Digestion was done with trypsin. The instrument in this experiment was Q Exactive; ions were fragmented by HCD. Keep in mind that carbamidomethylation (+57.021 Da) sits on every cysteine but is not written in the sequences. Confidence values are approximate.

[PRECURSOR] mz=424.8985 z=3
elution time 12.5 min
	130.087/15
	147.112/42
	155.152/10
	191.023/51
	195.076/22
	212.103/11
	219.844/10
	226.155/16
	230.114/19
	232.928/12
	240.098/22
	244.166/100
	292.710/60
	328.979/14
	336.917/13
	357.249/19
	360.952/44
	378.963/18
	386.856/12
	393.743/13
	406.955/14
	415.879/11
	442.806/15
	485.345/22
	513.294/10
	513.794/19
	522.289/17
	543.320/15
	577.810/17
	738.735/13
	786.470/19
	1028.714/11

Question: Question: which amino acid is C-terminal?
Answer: Lysine, K.

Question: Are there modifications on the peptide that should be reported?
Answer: No reportable modification.

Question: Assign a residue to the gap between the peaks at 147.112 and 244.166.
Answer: A difference of 97.054 is observed; it matches proline (P), residue mass 97.053.

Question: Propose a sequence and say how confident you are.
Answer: {"TQEQSDVKLPK": "99%"}

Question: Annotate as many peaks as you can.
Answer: 130.087 -> y1-NH3+; 147.112 -> y1+; 212.103 -> b2-H2O+; 226.155 -> y2-H2O+; 230.114 -> b2+; 244.166 -> y2+; 292.710 -> y5++; 357.249 -> y3+; 393.743 -> y7++; 485.345 -> y4+; 513.294 -> y9-H2O++; 522.289 -> y9++; 577.810 -> y10-NH3++; 786.470 -> y7+